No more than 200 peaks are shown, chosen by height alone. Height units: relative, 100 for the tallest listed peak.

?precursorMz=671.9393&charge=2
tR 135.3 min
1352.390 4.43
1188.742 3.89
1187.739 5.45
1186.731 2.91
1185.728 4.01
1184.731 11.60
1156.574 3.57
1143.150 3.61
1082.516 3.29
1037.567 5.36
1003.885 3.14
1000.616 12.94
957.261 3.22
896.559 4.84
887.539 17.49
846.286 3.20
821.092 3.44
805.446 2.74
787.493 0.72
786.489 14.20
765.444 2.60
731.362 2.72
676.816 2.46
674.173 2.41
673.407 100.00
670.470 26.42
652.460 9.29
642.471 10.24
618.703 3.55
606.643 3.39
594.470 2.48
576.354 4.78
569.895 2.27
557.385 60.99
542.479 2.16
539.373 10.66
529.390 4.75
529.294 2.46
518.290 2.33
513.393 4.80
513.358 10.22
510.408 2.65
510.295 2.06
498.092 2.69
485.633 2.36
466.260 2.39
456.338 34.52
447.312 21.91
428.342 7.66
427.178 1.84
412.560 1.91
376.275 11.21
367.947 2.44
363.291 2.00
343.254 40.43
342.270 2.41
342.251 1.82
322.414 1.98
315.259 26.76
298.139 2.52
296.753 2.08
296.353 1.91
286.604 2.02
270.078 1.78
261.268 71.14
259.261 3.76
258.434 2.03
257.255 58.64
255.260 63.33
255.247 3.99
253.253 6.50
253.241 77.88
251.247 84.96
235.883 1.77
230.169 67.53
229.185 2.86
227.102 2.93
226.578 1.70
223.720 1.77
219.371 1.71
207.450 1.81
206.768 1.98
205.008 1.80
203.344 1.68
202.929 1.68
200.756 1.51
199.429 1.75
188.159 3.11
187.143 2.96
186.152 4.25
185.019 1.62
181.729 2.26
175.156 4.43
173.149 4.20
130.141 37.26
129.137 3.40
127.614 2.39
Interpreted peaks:
y1+ +K[TMT6plex]: 376.28
y2+ +A: 447.31
y3+ +E: 576.35
y5+ +IP: 786.49
y6+ +T: 887.54
y7+ +I: 1000.62
b1+ +[TMT6plex]-L: 343.25
b2+ +I: 456.34
b3+ +T: 557.39
b6+ +IPE: 896.56
b3-H2O+: 539.37
b4-H2O+: 652.46
a1+: 315.26
a2+: 428.34
a3+: 529.39
PEA internal: 298.14
tag ion: 230.17
tag reporter: 129.14
tag reporter: 130.14
y5+ isotope: 787.49
Peptide call: [TMT6plex]-LITIPEAK[TMT6plex]
Probability correct: 99%
Runners-up: none
Mods: a TMT 6/10/11-plex tag on the N-terminus and a TMT 6/10/11-plex tag on K8
Theoretical neutral mass: 1341.8637 Da
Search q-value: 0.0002
Source protein: Alpha-aminoadipic semialdehyde synthase (MGAL_10B066586, A0A8B6BGG4)
Location: 327-334
Protein's organism: Mytilus galloprovincialis
Neutral mass: 1341.864 Da
Residues the ladder does not order: I4-P5

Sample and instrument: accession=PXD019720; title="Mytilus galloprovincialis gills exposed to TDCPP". The sample was obtained from Mytilus galloprovincialis. Sample conditions: run type: fraction series; material: gills; mixed conditions: control, solvent control (acetone) and TDCPP 10 µg/L at 7 and 28 days; extract: high pH reversed-phase peptide fraction; fraction: fraction 6. enzyme=trypsin. Analysis was carried out on LTQ Orbitrap Elite.